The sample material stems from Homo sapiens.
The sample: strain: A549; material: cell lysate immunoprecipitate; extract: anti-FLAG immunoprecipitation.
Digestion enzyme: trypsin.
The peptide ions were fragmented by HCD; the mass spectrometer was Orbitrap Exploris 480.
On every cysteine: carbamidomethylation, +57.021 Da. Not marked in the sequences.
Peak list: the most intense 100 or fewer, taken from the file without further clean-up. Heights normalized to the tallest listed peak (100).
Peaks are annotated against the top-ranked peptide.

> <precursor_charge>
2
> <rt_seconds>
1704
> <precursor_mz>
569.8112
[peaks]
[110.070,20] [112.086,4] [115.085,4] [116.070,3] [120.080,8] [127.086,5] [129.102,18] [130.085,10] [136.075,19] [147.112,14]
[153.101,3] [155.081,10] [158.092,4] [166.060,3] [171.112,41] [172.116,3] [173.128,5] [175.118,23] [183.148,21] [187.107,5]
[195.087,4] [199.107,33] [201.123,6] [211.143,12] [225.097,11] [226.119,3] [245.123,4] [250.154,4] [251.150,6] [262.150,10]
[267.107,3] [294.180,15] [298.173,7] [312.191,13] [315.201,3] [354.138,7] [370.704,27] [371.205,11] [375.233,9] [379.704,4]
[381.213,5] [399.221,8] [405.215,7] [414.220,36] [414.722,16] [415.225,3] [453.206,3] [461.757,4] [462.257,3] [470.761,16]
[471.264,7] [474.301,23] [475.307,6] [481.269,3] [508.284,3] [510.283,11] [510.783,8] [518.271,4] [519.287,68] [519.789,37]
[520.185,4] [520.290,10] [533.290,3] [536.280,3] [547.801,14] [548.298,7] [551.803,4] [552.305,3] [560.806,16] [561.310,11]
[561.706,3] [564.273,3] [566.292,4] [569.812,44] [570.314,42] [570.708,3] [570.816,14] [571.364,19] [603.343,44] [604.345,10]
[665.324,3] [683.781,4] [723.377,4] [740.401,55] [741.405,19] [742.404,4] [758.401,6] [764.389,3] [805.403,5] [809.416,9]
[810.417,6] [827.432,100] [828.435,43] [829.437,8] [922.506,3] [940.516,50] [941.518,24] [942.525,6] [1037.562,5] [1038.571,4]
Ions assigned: immonium H 110.070; immonium R-NH3 112.086; y1-NH3 158.092; a2 171.112; a2 isotope 172.116; internal-LS-CO 173.128; y1 175.118; internal-PL-CO 183.148; b2 199.107; internal-LS 201.123; internal-PL 211.143; internal-SH 225.097; y2-NH3 245.123; y2 262.150; internal-HE 267.107; b3-H2O 294.180; internal-PLS 298.173; b3 312.191; internal-SHE 354.138; y6++ 370.704; y6++ isotope 371.205; y3 375.233; b4-H2O 381.213; b4 399.221; y7-H2O++ 405.215; y7++ 414.220; y7++ isotope 414.722; y7++ 2nd isotope 415.225; internal-SHEV 453.206; y8-H2O++ 461.757; y8-H2O++ isotope 462.257; y8++ 470.761; y8++ isotope 471.264; y4 474.301; y4 isotope 475.307; a5 508.284; y9-H2O++ 510.283; y9-H2O++ isotope 510.783; b5-H2O 518.271; y9++ 519.287; y9++ isotope 519.789; y9++ 2nd isotope 520.290; b5 536.280; precursor-H2O++ 560.806; precursor-H2O++ isotope 561.310; internal-PLSHE 564.273; precursor++ 569.812; precursor++ isotope 570.314; precursor++ 2nd isotope 570.816; y5 603.343; y5 isotope 604.345; b6 665.324; y6-NH3 723.377; y6 740.401; y6 isotope 741.405; y6 2nd isotope 742.404; b7 764.389; y7-H2O 809.416; y7-H2O isotope 810.417; y7 827.432; y7 isotope 828.435; y7 2nd isotope 829.437; y8-H2O 922.506; y8 940.516; y8 isotope 941.518; y8 2nd isotope 942.525; y9 1037.562; y9 isotope 1038.571
Top hit: TPLSHEVISR (near certain, 99%)
Modified residues: none
Formula: C49H83N15O16
Calculated monoisotopic mass: 1137.6142 Da
Precursor error: -5.6 ppm
Bonds covered: 9 of 9
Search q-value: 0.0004